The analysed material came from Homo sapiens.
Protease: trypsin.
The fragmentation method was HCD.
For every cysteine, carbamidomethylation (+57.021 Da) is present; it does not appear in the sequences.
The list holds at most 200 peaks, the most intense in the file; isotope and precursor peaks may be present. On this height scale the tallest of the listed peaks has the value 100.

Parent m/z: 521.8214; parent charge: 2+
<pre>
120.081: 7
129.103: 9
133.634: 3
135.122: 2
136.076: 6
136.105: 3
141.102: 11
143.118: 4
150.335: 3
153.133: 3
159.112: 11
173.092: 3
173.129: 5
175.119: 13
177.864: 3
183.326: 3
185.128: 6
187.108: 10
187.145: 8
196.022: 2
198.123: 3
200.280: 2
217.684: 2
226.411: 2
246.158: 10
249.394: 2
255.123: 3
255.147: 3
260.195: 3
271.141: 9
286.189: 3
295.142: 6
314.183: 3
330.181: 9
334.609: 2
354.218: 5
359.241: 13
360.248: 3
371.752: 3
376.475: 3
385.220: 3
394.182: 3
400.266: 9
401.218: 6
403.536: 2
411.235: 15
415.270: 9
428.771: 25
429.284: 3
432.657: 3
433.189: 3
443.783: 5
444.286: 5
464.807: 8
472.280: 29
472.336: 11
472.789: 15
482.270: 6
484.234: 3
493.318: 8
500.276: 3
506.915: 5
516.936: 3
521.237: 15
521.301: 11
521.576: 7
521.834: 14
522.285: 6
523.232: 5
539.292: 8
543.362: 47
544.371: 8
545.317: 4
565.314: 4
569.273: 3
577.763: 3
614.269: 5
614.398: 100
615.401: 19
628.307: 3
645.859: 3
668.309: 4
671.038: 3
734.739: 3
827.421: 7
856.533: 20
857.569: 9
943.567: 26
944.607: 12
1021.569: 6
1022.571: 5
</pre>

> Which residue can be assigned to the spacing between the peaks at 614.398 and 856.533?
The separation is 242.135, consistent with lysine (K) with a diglycine remnant of ubiquitin at residue mass 242.138.

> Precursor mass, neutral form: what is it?
Evaluating 2 × (m/z − 1.00728) gives 1041.628 Da.

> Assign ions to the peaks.
y1 +R = 175.119, y2 +A = 246.158, y3 +L = 359.241, y5 +AI = 543.362, y6 +A = 614.398, y7 +K(+114.04) = 856.533, y7++ = 428.771, y8 +S = 943.567, y8++ = 472.280, b2 +VS = 187.108, b4 +K(+114.04)A = 500.276, b3-H2O = 411.235, b4-H2O = 482.270, a2 = 159.112, int(AI) = 185.128, int(K(+114.04)A-CO) = 286.189, int(K(+114.04)A) = 314.183, int(SK(+114.04)) = 330.181, int(K(+114.04)AA) = 385.220, int(SK(+114.04)A) = 401.218, y3 M+1 = 360.248, y8++ M+1 = 472.789, y5 M+1 = 544.371, y6 M+1 = 615.401

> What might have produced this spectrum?
VSK(+114.04)AAILAR
Chance of being right: 99%
Alternative assignments: n/a

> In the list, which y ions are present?
y1, y2, y3, y5, y6, y7 and y8.